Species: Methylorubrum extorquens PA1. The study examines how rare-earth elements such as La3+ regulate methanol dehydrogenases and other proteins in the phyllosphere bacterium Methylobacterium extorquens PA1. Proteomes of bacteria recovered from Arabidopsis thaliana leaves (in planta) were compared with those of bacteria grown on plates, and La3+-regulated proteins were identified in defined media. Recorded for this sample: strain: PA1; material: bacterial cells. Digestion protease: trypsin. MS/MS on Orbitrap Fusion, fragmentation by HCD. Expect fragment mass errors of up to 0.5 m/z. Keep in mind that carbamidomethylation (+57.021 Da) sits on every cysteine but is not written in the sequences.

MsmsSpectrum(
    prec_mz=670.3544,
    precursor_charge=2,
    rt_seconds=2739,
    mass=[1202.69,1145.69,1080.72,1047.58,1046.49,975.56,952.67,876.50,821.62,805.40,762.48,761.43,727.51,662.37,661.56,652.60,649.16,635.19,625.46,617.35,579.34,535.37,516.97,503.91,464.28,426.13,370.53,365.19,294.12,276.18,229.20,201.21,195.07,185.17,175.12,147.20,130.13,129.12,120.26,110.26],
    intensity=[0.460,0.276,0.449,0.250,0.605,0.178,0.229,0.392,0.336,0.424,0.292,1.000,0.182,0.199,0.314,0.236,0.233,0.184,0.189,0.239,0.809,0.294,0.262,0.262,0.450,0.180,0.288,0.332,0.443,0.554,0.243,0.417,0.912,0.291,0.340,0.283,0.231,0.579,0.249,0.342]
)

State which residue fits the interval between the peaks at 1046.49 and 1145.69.
A difference of 99.20 is observed; it matches valine (V), residue mass 99.07.

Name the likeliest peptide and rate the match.
HGVAVDPEFQLK, 0.99

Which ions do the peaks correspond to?
* 147.20 = y1 +K
* 535.37 = y4 +FQL
* 761.43 = y6 +PE
* 876.50 = y7 +D
* 975.56 = y8 +V
* 1046.49 = y9 +A
* 1145.69 = y10 +V
* 1202.69 = y11 +G
* 195.07 = b2 +HG
* 294.12 = b3 +V
* 365.19 = b4 +A
* 464.28 = b5 +V
* 579.34 = b6 +D
* 805.40 = b8 +PE
* 129.12 = y1-H2O
* 276.18 = b3-H2O
* 661.56 = p-H2O++
* 120.26 = Imm-F
* 762.48 = y6 isotope
* 1047.58 = y9 isotope

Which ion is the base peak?
mz=761.43; ion=y6; description=the last 6 residues (PEFQLK), charge 1+